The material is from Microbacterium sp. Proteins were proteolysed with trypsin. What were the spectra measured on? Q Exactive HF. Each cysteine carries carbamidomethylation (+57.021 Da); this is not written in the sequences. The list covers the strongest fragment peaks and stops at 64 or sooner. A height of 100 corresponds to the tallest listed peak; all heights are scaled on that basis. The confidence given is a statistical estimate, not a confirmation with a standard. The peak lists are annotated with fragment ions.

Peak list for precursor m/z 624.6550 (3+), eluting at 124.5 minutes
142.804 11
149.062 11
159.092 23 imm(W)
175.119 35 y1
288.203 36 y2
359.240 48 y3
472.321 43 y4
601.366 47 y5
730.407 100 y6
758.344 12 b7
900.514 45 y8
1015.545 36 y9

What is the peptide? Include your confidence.
WSNAGELVDGIEELAIR 0.99